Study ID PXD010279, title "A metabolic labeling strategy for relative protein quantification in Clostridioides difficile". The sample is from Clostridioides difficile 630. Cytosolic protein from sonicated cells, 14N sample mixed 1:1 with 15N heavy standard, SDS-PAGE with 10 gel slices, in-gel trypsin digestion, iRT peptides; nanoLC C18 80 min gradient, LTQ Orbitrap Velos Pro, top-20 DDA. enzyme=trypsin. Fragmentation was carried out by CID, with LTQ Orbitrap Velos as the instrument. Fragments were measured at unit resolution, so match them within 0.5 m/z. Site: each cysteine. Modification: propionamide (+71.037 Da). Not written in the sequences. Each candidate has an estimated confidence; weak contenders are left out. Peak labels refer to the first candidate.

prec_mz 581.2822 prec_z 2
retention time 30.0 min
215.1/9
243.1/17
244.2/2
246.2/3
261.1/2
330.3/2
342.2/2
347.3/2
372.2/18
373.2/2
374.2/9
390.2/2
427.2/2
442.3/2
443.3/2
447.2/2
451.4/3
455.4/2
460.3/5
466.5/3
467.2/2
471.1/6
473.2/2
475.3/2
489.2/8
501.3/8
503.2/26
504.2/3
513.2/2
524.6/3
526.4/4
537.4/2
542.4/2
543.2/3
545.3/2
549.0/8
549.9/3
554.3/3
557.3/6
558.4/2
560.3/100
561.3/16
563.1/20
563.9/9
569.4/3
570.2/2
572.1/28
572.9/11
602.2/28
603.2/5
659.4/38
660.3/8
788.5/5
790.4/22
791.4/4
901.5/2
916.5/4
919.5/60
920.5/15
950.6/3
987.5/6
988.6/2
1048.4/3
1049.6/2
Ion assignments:
y2 246.2
y3 374.2
y5 560.3
y6 659.4
y7 790.4
y8 919.5
y8++ 460.3
y9 1048.4
b2 243.1
b3 372.2
b5 602.2
b7 788.5
b8 916.5
b9 987.5
y5-NH3 543.2
a2 215.1
a4 475.3
b4 or y4 503.2
parent-H2O++ 572.1
b3 isotope 373.2
y5 isotope 561.3
b5 isotope 603.2
y6 isotope 660.3
y7 isotope 791.4
y8 isotope 920.5
b9 isotope 988.6
y9 isotope 1049.6
Candidate: IEEMVGEQAR
Probability: 99%
Mods: none; Theoretical neutral mass: 1160.5496 Da; Error: +0.2 ppm; Matched intensity: 75%; Cleavages seen: 8 of 9; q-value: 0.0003; Protein: Enolase (eno, Q181T5); Species: Clostridioides difficile; Observed mass: 1160.550 Da; Order taken from the database: G6-E7